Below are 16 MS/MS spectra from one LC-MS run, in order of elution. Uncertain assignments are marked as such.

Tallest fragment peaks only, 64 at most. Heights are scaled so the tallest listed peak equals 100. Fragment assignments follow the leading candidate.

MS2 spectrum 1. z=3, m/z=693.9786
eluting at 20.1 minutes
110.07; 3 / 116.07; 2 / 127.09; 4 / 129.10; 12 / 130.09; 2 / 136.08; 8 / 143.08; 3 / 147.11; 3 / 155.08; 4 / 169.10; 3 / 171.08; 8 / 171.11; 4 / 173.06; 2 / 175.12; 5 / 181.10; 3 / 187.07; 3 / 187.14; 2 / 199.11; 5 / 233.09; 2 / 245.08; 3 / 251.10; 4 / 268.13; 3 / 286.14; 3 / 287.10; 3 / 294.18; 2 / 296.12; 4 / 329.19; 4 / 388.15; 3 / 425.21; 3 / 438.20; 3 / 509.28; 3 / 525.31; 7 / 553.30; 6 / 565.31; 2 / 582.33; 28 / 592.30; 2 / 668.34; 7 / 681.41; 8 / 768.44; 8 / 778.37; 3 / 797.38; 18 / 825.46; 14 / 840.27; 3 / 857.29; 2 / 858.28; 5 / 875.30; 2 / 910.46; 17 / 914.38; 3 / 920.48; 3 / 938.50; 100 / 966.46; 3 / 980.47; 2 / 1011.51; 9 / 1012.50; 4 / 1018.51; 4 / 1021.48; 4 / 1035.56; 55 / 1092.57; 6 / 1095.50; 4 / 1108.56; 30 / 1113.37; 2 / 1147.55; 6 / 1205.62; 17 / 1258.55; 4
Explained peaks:
175.12,y1 +R
329.19,y3 +GP
525.31,y5 +PV
582.33,y6 +G
681.41,y7 +V
768.44,y8 +S
825.46,y9 +G
938.50,y10 +P[Oxidation]
1035.56,y11 +P
1092.57,y12 +G
1205.62,y13 +P[Oxidation]
173.06,b2 +DG
287.10,b3 +N
388.15,b4 +T
875.30,b9
565.31,y6-NH3
920.48,y10-H2O
509.28,y11-H2O(2+)
857.29,b9-H2O
858.28,b9-NH3
127.09,int(GP-CO)
143.08,int(P[Oxidation]G-CO)
155.08,int(GP)
171.08,int(P[Oxidation]G)
187.07,int(GE)
245.08,int(ED)
268.13,int(P[Oxidation]GP)
438.20,int(P[Oxidation]GPP[Oxidation]G)
Likeliest peptide: DGNTGEDGEP[Oxidation]GPP[Oxidation]GSVGPVGPR
Est. probability: 75%

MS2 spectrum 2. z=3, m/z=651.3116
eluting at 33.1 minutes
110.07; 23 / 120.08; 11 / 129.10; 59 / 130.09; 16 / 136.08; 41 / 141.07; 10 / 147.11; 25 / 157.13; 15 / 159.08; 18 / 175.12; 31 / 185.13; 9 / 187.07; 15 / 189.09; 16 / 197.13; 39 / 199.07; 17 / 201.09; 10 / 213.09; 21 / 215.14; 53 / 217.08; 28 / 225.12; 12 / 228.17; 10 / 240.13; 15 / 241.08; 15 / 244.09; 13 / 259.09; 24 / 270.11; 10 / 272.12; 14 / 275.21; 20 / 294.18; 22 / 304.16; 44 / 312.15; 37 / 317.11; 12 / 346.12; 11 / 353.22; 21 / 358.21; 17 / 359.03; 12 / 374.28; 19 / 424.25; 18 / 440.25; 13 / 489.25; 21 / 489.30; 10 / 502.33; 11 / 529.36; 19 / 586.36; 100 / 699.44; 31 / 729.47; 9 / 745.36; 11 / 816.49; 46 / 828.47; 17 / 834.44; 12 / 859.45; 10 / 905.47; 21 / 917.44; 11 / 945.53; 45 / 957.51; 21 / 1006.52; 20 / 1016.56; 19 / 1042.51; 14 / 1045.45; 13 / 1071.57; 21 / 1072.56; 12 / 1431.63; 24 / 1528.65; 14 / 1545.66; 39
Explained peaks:
147.11,y1 +K
275.21,y2 +K
374.28,y3 +V
489.30,y4 +D
586.36,y5 +P
699.44,y6 +L
828.47,y7 +E
957.51,y8 +E
1071.57,y9 +N
129.10,y1-H2O
130.09,y1-NH3
225.12,b2-H2O
312.15,b3-H2O
215.14,a2
346.12,int(SEE)
440.25,int(PDVK)
136.08,imm. Y
Likeliest peptide: ELSEEEYNEELPDVKK selected as M+1
Est. probability: 98%
Modifications: none | Matched intensity: 37% | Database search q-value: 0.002 | From protein: Farnesyl pyrophosphate synthase-like isoform X1 (LOC107965814, A0A7M7SRE4) | Residues: 90-105

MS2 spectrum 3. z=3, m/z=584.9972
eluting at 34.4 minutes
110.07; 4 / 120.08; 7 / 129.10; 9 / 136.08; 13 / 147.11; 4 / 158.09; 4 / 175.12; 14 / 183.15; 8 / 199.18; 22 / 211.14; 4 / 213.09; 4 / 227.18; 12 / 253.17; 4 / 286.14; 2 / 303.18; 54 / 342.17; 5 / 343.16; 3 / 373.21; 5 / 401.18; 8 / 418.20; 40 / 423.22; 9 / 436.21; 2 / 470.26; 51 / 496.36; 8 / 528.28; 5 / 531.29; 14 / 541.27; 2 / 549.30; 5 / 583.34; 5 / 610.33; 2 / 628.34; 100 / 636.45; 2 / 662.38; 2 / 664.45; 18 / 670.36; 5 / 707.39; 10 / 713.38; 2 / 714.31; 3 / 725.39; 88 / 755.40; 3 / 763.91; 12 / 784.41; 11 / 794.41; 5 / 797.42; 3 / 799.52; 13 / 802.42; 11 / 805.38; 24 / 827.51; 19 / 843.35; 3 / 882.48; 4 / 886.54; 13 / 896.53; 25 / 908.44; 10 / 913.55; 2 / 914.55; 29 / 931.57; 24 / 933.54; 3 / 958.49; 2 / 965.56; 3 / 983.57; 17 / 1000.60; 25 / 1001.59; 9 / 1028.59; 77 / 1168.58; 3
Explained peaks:
175.12,y1 +R
303.18,y3 +GA
418.20,y4 +N[Deamidated]
531.29,y5 +I
628.34,y6 +P
725.39,y7 +P
763.91,y14(2+)
227.18,b2 +II
496.36,b4 +IR
664.45,b6 +PA
827.51,b7 +Y
914.55,b8 +S
1028.59,b9 +N
158.09,y1-NH3
401.18,y4-NH3
755.40,y14-NH3(2+)
896.53,b8-H2O
199.18,a2
636.45,a6
1000.60,a9
183.15,int(PI-CO)
211.14,int(PI)
423.22,int(PPIN[Deamidated])
136.08,imm. Y
Likeliest peptide: IIIRPAYSNPPIN[Deamidated]GAR
Est. probability: 99%
Modifications: deamidation on N13 | Precursor error: +0.9 ppm | Matched intensity: 67% | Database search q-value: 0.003 | From protein: Aspartate aminotransferase (412675, A0A7M7R6C8) | Residues: 309-324

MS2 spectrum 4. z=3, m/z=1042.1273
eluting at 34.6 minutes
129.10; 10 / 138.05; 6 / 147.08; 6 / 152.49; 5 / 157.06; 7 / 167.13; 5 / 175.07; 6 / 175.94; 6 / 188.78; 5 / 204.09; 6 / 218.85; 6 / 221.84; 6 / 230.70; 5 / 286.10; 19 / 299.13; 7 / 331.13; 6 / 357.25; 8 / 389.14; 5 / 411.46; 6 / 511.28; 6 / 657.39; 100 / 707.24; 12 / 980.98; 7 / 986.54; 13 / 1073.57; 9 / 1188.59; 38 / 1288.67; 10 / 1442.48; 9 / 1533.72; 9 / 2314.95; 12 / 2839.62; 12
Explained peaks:
657.39,y6
986.54,y9 +SEL
1073.57,y10 +S
1188.59,y11 +D
175.07,b2 +SS
129.10,y1-H2O
157.06,b2-H2O
286.10,b3-H2O
147.08,a2
299.13,int(PNS)
511.28,int(PNSVL)
Likeliest peptide: SSENDSESNEEQKQEDVDSSELPNSVLK selected as M+1
Est. probability: 35%
Other candidates: SSENDSESN[Deamidated]EEQKQEDVDSSELPNSVLK [10%]; SSEN[Deamidated]DSESNEEQKQEDVDSSELPNSVLK [10%]

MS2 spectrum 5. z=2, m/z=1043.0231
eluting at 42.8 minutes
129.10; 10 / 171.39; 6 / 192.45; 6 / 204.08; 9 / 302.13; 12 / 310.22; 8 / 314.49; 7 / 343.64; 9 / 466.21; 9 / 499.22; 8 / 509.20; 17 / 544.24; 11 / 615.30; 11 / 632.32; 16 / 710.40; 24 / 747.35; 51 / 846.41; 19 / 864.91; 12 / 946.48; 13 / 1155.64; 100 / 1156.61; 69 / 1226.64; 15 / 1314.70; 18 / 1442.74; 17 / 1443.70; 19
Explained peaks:
632.32,y5
747.35,y6 +D
846.41,y7 +V
1155.64,y10 +PLV
1226.64,y11 +A
1442.74,y13 +ES
544.24,b6
129.10,y1-H2O
615.30,y5-NH3
Likeliest peptide: VASN[Deamidated]GNVESAPLVVDQDEIK
Est. probability: 70%
Other candidates: VASNGN[Deamidated]VESAPLVVDQDEIK [20%]
From protein: Protein windpipe (LOC726414, A0A7M7MPS5) | Residues: 524-543

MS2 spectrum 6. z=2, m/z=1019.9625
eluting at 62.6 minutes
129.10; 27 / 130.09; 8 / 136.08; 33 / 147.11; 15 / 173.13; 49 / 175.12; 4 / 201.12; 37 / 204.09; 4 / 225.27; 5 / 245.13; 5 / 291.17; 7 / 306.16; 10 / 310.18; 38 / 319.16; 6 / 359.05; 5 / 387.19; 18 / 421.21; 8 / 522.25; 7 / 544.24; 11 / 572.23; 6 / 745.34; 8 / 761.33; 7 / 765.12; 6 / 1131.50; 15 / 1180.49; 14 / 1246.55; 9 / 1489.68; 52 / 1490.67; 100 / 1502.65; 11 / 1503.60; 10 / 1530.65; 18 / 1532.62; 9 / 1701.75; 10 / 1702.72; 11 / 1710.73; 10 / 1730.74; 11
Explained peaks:
147.11,y1 +K
310.18,y2 +Y
761.33,y6
1131.50,y9 +PC[Carbamidomethyl]L
1489.68,y12 +PFN
745.34,y12(2+)
201.12,b2 +SL
387.19,b4 +EG
1530.65,b13
129.10,y1-H2O
130.09,y1-NH3
421.21,y3-NH3
173.13,a2
1502.65,a13
245.13,int(PF)
136.08,imm. Y
Likeliest peptide: SLEGYPFNPC[Carbamidomethyl]LTEAQYK plus a sodium ion in place of a proton (+21.982 Da), site not determined
Est. probability: 90%

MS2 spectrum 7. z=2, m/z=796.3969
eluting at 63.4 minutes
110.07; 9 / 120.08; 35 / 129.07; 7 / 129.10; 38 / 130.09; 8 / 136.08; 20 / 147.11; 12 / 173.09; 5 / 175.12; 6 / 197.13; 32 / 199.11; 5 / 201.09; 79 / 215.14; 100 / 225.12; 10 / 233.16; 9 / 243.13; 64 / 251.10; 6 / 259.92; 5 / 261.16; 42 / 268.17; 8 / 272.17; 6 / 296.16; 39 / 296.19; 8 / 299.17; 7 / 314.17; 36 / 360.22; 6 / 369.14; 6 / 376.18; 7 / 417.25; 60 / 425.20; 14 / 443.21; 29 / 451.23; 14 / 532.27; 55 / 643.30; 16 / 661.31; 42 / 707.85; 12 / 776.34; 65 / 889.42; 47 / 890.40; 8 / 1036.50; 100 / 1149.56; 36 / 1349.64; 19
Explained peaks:
147.11,y1 +K
261.16,y2 +N
360.22,y3 +V
417.25,y4 +G
532.27,y5 +N[Deamidated]
661.31,y6 +E
776.34,y7 +D
889.42,y8 +L
1036.50,y9 +F
1149.56,y10 +I
1349.64,y12 +AE
243.13,b2 +EI
314.17,b3 +A
443.21,b4 +E
129.10,y1-H2O
130.09,y1-NH3
643.30,y6-H2O
225.12,b2-H2O
296.16,b3-H2O
425.20,b4-H2O
215.14,a2
173.09,int(AE-CO)
201.09,int(AE)
120.08,imm. F
Likeliest peptide: EIAEIFLDEN[Deamidated]GVNK
Est. probability: 99%
Modifications: deamidation on N10 | Precursor error: +1.0 ppm | Matched intensity: 84% | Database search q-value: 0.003 | From protein: OBP18 (677677, A0A7M6UBW1) | Residues: 86-99

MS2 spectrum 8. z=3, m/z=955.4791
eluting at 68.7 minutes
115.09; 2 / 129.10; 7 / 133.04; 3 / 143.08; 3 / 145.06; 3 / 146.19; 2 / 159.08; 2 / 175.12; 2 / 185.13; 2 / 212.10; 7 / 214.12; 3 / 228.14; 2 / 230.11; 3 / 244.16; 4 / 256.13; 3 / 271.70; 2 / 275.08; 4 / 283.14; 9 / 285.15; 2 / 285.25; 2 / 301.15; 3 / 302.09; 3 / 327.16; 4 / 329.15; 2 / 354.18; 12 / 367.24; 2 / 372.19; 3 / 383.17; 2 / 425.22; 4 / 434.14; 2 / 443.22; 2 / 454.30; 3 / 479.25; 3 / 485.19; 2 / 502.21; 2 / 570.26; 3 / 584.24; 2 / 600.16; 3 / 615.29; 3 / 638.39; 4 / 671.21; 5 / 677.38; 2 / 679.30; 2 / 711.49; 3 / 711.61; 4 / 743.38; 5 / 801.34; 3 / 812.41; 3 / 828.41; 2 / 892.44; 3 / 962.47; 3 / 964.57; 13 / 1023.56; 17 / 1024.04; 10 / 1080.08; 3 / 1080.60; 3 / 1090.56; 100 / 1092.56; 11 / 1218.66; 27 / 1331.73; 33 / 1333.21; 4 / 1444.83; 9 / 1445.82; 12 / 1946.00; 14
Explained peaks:
175.12,y1 +R
677.38,y5
1090.56,y9
1218.66,y10 +K
1331.73,y11 +L
1444.83,y12 +L
1946.00,y17
145.06,b2 +SG
434.14,b4 +EC[Carbamidomethyl]
159.08,int(SA)
185.13,int(AI)
212.10,int(TQ-H2O)
214.12,int(VGG)
228.14,int(NL)
230.11,int(TQ)
275.08,int(C[Carbamidomethyl]N)
327.16,int(PTQ)
454.30,int(NLLL)
133.04,imm. C(cam)
Likeliest peptide: SGEC[Carbamidomethyl]NSAIVGGC[Carbamidomethyl]NLLLKPTQSLQFNR selected as M+1
Est. probability: 75%
Other candidates: SGEC[Carbamidomethyl]NSAIVGGC[Carbamidomethyl]N[Deamidated]LLLKPTQSLQFNR [10%]
From protein: Fatty acid synthase (412815, A0A7M7H069) | Residues: 205-230

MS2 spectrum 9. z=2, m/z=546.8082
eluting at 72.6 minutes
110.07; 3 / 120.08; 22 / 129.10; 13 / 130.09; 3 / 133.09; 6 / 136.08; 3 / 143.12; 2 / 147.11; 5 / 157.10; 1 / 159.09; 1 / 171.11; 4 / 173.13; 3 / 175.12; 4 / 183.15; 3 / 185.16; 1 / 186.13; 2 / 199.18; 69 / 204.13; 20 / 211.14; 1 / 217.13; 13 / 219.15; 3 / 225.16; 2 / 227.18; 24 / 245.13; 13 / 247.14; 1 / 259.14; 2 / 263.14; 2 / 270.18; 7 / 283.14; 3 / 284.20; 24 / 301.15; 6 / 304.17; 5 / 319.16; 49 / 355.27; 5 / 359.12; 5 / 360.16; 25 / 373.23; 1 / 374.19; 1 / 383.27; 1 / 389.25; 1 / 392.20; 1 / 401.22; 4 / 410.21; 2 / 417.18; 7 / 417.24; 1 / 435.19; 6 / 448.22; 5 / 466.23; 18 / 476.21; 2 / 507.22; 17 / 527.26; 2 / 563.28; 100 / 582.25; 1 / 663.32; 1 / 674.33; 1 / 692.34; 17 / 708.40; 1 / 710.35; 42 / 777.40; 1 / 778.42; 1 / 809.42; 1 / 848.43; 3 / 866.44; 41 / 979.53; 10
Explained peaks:
147.11,y1 +K
204.13,y2 +G
319.16,y3 +N[Deamidated]
466.23,y4 +F
563.28,y5 +P
710.35,y6 +F
809.42,y7 +V
866.44,y8 +G
979.53,y9 +L
227.18,b2 +IL
284.20,b3 +G
383.27,b4 +V
129.10,y1-H2O
130.09,y1-NH3
186.13,y2-H2O
301.15,y3-H2O
448.22,y4-H2O
199.18,a2
355.27,a4
143.12,int(LG-CO)
157.10,int(GV)
171.11,int(LG)
217.13,int(FP-CO)
219.15,int(VF-CO)
245.13,int(FP)
247.14,int(VF)
270.18,int(LGV)
304.17,int(GVF)
360.16,int(PFN[Deamidated])
392.20,int(FPF)
401.22,int(GVFP)
417.18,int(PFN[Deamidated]G)
507.22,int(FPFN[Deamidated])
120.08,imm. F
Likeliest peptide: ILGVFPFN[Deamidated]GK
Est. probability: 99%
Modifications: deamidation on N8 | Precursor error: +0.3 ppm | Matched intensity: 87% | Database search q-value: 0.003 | From protein: UDP-glucuronosyltransferase 1-1 isoform X1 (LOC107965199, A0A7M7ITZ0) | Residues: 21-30

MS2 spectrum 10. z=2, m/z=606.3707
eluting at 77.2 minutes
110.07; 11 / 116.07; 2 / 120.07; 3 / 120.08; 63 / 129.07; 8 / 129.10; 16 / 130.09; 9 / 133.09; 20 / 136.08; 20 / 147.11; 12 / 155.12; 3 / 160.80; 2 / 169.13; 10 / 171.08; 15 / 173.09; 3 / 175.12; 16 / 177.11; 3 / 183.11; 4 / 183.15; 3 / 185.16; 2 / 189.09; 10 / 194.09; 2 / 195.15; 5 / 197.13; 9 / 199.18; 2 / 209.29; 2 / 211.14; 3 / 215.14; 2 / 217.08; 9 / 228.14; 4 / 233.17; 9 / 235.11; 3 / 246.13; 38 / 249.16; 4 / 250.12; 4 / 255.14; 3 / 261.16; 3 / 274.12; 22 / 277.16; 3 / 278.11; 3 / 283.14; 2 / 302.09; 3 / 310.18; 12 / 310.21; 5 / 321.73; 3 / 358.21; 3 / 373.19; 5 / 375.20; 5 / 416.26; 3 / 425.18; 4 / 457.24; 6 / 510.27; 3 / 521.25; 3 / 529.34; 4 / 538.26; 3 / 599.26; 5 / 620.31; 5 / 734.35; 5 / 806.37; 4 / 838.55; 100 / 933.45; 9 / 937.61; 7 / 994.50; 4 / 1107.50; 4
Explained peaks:
175.12,y1 +R
416.26,y4 +GLA
529.34,y5 +I
838.55,y8 +PVL
937.61,y9 +V
274.12,b2 +C[Carbamidomethyl]L
373.19,b3 +V
246.13,a2
310.21,int(LVP)
Likeliest peptide: C[Carbamidomethyl]LVPVLIGLAR selected as M+1
Est. probability: 95%
Modifications: carbamidomethylation on C1 | Matched intensity: 35% | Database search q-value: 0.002 | From protein: 1-phosphatidylinositol 4-kinase (LOC551182, A0A7M7GJP9) | Residues: 167-177

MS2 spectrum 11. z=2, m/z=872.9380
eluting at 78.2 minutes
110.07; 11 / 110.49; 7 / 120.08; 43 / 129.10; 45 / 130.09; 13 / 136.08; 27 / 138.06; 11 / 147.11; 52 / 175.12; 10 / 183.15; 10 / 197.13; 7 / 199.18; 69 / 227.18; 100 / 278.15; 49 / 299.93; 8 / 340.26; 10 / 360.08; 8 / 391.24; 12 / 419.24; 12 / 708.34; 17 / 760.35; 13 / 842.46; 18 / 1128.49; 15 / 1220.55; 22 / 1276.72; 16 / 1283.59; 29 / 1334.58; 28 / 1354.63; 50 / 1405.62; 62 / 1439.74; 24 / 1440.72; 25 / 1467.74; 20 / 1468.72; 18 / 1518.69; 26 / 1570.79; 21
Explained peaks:
147.11,y1 +K
278.15,y2 +M
391.24,y3 +L
1220.55,y10
1334.58,y11 +N
1405.62,y12 +A
1518.69,y13 +L
227.18,b2 +IL
340.26,b3 +L
1283.59,b11
1354.63,b12 +A
1467.74,b13 +L
129.10,y1-H2O
130.09,y1-NH3
199.18,a2
120.08,imm. F
Likeliest peptide: ILLANC[Carbamidomethyl]FAQTEALMK + a sodium ion in place of a proton (+21.982 Da) (site open)
Est. probability: 90%
From protein: Glucose-6-phosphate isomerase (551154, A0A7M7RA26) | Residues: 427-441

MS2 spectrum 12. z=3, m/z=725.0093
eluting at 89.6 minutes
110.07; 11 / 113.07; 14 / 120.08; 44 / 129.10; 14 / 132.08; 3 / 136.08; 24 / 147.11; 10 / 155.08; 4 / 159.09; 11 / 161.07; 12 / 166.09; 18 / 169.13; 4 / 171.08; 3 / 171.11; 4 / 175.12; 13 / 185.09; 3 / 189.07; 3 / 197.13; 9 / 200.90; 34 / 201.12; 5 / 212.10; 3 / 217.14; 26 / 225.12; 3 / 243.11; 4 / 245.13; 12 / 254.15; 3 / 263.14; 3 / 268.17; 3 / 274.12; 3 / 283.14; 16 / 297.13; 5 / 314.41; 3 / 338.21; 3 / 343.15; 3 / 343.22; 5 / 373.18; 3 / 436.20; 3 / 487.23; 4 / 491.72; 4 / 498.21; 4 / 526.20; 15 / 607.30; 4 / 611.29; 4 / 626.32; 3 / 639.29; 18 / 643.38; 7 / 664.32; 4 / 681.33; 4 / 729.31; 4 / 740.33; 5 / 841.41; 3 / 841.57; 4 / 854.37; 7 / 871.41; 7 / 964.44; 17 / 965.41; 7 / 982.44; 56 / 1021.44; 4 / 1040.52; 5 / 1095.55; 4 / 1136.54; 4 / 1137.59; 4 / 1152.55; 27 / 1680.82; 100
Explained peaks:
147.11,y1 +K
526.20,b4
639.29,b5 +I
740.33,b6 +T
854.37,b7 +N
982.44,b8 +Q
491.72,b8(2+)
1152.55,b10 +IG
129.10,y1-H2O
201.12,y4-NH3(2+)
964.44,b8-H2O
965.41,b8-NH3
274.12,a2
498.21,a4
611.29,a5
110.07,imm. H
120.08,imm. F
159.09,imm. W
Likeliest peptide: DWSHITNQIGM[Oxidation]FC[Carbamidomethyl]FTGLK selected as M+2
Est. probability: 85%
Modifications: oxidation on M11 and carbamidomethylation on C13 | Matched intensity: 39% | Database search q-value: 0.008 | From protein: Aspartate aminotransferase (412675, A0A7M7R6C8) | Residues: 369-386

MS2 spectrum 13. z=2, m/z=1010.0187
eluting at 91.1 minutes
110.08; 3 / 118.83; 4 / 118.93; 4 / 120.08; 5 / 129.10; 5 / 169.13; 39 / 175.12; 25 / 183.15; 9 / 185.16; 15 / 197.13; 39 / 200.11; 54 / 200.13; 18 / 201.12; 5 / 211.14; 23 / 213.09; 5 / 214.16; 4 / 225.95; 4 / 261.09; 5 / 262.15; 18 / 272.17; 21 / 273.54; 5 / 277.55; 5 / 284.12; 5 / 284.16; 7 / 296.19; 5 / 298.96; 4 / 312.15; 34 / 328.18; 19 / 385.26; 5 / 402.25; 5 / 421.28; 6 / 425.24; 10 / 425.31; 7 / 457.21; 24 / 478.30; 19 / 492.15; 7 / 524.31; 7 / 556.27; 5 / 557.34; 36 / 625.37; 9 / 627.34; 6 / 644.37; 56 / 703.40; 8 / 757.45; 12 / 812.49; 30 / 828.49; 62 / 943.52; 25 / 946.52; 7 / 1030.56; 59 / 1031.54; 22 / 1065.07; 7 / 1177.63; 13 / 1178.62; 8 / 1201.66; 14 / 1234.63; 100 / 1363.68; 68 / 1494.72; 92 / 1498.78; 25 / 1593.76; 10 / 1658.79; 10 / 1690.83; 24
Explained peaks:
175.12,y1 +R
262.15,y2 +S
557.34,y5 +PVV
644.37,y6 +S
757.45,y7 +I
828.49,y8 +A
943.52,y9 +D
1030.56,y10 +S
1177.63,y11 +F
1234.63,y12 +G
1363.68,y13 +E
1494.72,y14 +M
1690.83,y16 +PV
328.18,b3 +VLD
425.24,b4 +P
524.31,b5 +V
627.34,y6-NH3
185.16,a2
169.13,int(PV-CO)
197.13,int(PV)
201.12,int(IS)
213.09,int(DP)
261.09,int(ME)
284.16,int(SPV)
296.19,int(PVV)
312.15,int(DPV)
457.21,int(PVME)
120.08,imm. F
Likeliest peptide: VLDPVMEGFSDAISPVVSR selected as M+1
Est. probability: 99%
Modifications: none | Matched intensity: 69% | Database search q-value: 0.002 | From protein: Low-density lipoprotein receptor-related protein 2 isoform X1 (LOC552358, A0A7M7MMM4) | Residues: 717-735

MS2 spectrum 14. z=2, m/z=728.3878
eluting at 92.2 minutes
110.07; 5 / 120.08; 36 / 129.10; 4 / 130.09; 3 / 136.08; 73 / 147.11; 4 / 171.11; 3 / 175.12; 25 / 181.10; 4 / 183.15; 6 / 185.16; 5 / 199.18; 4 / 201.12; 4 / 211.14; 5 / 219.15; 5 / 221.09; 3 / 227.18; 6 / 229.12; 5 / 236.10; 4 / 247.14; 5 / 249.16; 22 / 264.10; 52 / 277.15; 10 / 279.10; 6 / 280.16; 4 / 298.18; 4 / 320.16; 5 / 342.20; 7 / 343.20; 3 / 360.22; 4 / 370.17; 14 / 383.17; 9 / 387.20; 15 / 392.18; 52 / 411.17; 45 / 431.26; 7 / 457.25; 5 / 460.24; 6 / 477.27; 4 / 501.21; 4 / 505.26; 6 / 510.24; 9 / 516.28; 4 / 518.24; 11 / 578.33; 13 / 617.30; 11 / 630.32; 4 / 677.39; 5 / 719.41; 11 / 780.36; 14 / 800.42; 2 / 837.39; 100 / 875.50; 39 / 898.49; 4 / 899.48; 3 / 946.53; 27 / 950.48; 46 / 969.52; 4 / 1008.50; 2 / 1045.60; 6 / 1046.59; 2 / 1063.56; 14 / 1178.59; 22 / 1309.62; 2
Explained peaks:
147.11,y1 +K
360.22,y3 +NV
431.26,y4 +A
578.33,y5 +F
677.39,y6 +V
875.50,y8 +PT
946.53,y9 +A
1045.60,y10 +V
264.10,b2 +[Carbamyl]-GY
411.17,b3 +F
510.24,b4 +V
129.10,y1-H2O
130.09,y1-NH3
343.20,y3-NH3
236.10,a2
383.17,a3
171.11,int(VA)
201.12,int(TV)
219.15,int(FV-CO)
247.14,int(FV)
280.16,int(PTV-H2O)
298.18,int(PTV)
516.28,int(PTVFA)
630.32,int(PTVFAN)
120.08,imm. F
136.08,imm. Y
Likeliest peptide: [Carbamyl]-GYFVAPTVFANVK
Est. probability: 85%
Modifications: carbamylation on the N-terminus | Precursor error: +3.6 ppm | Matched intensity: 45% | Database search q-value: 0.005 | From protein: Aldehyde dehydrogenase, mitochondrial (550687, A0A7M7R7A7) | Residues: 388-400

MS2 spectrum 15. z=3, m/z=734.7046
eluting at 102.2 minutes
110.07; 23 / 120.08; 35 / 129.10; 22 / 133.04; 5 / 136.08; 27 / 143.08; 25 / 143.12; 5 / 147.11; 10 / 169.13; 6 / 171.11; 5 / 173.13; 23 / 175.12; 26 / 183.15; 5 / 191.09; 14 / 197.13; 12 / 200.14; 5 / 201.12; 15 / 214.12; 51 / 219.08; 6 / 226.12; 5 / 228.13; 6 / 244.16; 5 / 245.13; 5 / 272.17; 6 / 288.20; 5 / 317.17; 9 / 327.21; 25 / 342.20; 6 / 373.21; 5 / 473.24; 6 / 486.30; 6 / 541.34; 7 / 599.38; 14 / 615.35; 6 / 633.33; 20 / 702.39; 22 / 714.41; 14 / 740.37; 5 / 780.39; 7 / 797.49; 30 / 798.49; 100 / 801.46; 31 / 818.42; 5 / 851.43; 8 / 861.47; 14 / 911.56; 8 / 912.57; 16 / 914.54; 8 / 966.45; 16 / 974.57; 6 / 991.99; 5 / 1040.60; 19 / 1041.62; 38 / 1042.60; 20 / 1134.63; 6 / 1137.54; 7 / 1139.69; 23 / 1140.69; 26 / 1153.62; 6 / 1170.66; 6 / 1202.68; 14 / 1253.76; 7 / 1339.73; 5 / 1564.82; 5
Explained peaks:
175.12,y1 +R
272.17,y2 +P
373.21,y3 +T
486.30,y4 +L
599.38,y5 +L
714.41,y6 +D
861.47,y7 +F
974.57,y8 +L
1202.68,y10 +DI
1339.73,y11 +H
1564.82,y13 +PQ
219.08,b2 +SM
191.09,a2
342.20,int(DIL)
110.07,imm. H
120.08,imm. F
133.04,imm. C(cam)
Likeliest peptide: SMTGVC[Carbamidomethyl]PQHDILFDLLTPR selected as M+2
Est. probability: 99%
Modifications: carbamidomethylation on C6 | Matched intensity: 22% | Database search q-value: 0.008 | From protein: ABC transporter A family member 1 (LOC414029, A0A7M7R6V4) | Residues: 593-611

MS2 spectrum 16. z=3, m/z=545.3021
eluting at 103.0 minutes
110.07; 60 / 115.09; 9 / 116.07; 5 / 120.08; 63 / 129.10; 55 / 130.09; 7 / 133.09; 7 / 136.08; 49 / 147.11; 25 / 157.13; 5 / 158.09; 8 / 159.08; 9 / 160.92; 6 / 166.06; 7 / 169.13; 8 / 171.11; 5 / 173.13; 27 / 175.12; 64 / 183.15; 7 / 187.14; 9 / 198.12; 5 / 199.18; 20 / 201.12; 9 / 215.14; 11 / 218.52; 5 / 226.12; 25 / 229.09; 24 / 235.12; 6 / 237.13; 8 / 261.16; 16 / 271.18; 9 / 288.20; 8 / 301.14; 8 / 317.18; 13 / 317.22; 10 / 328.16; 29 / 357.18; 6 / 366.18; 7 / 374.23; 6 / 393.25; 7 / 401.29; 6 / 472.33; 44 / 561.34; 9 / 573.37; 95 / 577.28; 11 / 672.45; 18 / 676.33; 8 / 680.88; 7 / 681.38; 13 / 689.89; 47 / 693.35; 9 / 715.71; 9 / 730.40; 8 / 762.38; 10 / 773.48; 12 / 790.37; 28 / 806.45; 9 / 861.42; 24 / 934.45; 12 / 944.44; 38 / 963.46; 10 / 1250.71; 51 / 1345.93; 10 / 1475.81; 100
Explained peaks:
175.12,y1 +R
288.20,y2 +L
401.29,y3 +L
472.33,y4 +A
573.37,y5 +T
672.45,y6 +V
773.48,y7 +T
1250.71,y12
689.89,y13(2+) +Q
1475.81,y14 +P
159.08,b2 +AS
790.37,b8
861.42,b9 +A
158.09,y1-NH3
271.18,y2-NH3
680.88,y13-H2O(2+)
681.38,y13-NH3(2+)
366.18,b4-H2O
944.44,b10-H2O
173.13,int(TV-CO)
198.12,int(PQ-CO)
201.12,int(TV)
226.12,int(PQ)
Likeliest peptide: ASPQEIAAATVTALLR plus a sodium ion in place of a proton (+21.982 Da), site not determined
Est. probability: 90%
From protein: Fructose-bisphosphate aldolase (LOC550785, A0A7M7R9E8) | Residues: 246-261

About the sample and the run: The specimen is from Apis mellifera. Digestion protease: trypsin. MS instrument: Q Exactive.